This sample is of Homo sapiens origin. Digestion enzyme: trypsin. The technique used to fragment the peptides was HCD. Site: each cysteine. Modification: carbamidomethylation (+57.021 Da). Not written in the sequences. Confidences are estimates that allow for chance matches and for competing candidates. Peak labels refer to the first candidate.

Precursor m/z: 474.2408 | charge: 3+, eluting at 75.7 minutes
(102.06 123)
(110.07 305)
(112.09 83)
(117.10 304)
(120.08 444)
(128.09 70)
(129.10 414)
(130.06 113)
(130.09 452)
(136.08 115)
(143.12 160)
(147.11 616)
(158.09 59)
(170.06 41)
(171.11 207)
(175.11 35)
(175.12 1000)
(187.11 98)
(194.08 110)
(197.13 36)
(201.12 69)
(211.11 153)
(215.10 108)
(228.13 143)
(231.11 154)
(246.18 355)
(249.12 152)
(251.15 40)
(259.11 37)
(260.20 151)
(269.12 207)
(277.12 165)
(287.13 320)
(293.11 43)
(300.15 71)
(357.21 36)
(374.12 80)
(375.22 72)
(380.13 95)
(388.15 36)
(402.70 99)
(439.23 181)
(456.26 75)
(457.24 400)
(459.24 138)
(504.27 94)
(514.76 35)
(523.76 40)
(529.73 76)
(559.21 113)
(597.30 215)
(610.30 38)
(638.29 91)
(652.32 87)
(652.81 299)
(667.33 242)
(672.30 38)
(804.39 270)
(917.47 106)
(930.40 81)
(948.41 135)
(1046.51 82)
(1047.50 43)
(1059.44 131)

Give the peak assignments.
147.11 = y1 +K; 246.18 = y2 +V; 375.22 = y3 +E; 504.27 = y4 +Q(deam); 667.33 = y5 +Y; 804.39 = y6 +H; 402.70 = y6 2+; 917.47 = y7 +L; 459.24 = y7 2+; 597.30 = y9 2+ +FE; 228.13 = b2 +VQ; 129.10 = y1-H2O; 130.09 = y1-NH3; 357.21 = y3-H2O; 652.32 = y10-H2O 2+; 652.81 = y10-NH3 2+; 211.11 = b2-NH3; 249.12 = int. FE-CO; 251.15 = int. LH; 259.11 = int. FE-H2O; 277.12 = int. FE; 293.11 = int. YQ(deam); 559.21 = int. HYQ(deam)E; 102.06 = E immonium; 110.07 = H immonium; 120.08 = F immonium; 136.08 = Y immonium

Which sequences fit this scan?
VQFELHYQ(deam)EVK (confidence 99%)

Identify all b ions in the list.
b2.

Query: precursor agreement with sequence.
The m/z calculates to 474.2418, so the error is -2.0 ppm.

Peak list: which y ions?
y1, y2, y3, y4, y5, y6, y7 and y9.

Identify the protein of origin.
Inter-alpha-trypsin inhibitor heavy chain H2 (ITIH2, P19823), residues 177 to 187.